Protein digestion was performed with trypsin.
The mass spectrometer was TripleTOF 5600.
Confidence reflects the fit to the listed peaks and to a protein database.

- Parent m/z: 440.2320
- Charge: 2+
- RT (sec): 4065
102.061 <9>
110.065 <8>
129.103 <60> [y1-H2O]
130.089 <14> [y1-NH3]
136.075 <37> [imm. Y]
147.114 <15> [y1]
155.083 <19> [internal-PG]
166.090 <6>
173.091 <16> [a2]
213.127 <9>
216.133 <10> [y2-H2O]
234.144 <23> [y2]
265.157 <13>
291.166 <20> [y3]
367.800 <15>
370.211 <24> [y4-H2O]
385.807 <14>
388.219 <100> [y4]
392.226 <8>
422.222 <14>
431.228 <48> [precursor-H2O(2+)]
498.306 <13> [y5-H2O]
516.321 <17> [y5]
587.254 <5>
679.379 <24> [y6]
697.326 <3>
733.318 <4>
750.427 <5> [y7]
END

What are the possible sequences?
EAYKPGSK
Match confidence: 0.99

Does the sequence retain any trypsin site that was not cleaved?
The peptide contains none.

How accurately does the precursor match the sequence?
m/z (calc) = 440.2322; error = -0.4 ppm.

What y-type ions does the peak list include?
y1, y2, y3, y4, y5, y6 and y7.